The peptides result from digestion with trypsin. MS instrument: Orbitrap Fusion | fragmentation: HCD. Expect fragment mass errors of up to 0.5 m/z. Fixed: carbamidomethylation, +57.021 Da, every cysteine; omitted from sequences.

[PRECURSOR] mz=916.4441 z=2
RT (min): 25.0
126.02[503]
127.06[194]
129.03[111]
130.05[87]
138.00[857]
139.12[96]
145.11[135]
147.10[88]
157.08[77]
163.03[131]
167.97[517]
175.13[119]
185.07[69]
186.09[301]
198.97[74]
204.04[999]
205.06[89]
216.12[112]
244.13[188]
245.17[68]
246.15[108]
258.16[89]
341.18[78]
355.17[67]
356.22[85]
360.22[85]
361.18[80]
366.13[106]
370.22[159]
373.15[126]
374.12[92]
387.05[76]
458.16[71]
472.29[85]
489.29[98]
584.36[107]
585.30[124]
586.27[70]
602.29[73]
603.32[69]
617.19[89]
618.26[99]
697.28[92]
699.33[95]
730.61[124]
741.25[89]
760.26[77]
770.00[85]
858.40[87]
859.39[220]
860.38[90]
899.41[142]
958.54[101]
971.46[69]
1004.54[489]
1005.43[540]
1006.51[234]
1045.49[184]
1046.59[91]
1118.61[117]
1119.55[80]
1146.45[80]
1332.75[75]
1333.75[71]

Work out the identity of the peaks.
1004.54 y8 | 859.39 y14 2+ | 244.13 b2 | 373.15 b3 | 585.30 b5-NH3 | 730.61 y12 2+ | 216.12 a2 | 129.03 y1-H2O | 246.15 y2 | 584.36 b5-H2O | 618.26 y5 | 489.29 y4 | 697.28 b6-H2O | 147.10 y1 | 356.22 b3-NH3 | 472.29 y4-NH3 | 602.29 b5 | 355.17 b3-H2O

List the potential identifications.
{"NEEQTLIPCEEKDVK": "high"}

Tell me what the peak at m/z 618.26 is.
mz=618.26; ion=y5; description=the last 5 residues (EKDVK), charge 1+

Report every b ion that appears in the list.
b2, b3 and b5.

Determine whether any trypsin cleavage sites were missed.
1 found, after K12.